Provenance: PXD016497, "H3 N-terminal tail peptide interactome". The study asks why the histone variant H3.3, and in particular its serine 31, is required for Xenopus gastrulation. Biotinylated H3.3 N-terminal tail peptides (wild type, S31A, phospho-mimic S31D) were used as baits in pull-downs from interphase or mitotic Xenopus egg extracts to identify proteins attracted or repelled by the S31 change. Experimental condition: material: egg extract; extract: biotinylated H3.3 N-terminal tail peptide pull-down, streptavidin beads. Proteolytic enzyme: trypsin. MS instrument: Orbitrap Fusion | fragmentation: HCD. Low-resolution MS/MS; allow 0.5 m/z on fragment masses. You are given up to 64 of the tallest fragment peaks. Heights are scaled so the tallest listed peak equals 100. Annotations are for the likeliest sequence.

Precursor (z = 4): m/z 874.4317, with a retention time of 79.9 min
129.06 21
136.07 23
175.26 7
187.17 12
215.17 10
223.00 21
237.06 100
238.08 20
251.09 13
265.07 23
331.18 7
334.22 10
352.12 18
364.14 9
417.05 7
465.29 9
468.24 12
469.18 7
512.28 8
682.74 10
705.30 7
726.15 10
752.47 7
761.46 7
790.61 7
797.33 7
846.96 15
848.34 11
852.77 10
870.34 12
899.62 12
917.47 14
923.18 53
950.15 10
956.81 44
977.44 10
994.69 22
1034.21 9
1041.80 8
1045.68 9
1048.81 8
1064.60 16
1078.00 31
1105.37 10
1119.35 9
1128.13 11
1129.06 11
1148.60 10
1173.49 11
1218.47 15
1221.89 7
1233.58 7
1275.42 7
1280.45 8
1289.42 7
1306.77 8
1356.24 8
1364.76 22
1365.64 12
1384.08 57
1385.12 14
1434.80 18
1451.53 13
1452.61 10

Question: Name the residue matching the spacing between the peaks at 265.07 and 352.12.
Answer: Observed difference: 87.05. Matching residue: serine (S). Residue mass: 87.03.

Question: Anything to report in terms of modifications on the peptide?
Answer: No, nothing to report.

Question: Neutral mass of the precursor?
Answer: 3493.698 Da = 4 × (m/z − 1.00728).

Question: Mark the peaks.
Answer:
129.06,y1-H2O
136.07,immonium Y
237.06,a2
265.07,b2
331.18,y3
352.12,b3
468.24,y4
682.74,y11^2+
752.47,y19^3+
790.61,y13^2+
899.62,y15^2+
923.18,b15^2+
956.81,y24^3+
1048.81,y26^3+
1078.00,y27^3+
1128.13,y19^2+
1364.76,y11
1365.64,y11 isotope
1384.08,y23^2+
1451.53,y12
1452.61,y12 isotope

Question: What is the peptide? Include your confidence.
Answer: TYSYLTPDLWKETVFAKSPYQEYTDHLAK
P(correct): 99%

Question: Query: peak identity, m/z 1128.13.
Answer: m/z 1128.13 is assigned as y19^2+, that is, the last 19 residues (KETVFAKSPYQEYTDHLAK), charge 2+.

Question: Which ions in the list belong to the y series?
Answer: y3, y4, y11, y12, y13, y15, y19, y23, y24, y26 and y27.

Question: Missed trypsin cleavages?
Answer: 2 found, after K11 and K17.

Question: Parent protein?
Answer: Rps2e protein (rps2e, A2BD96), residues 311 to 339 (other genes whose proteins hold it: 1).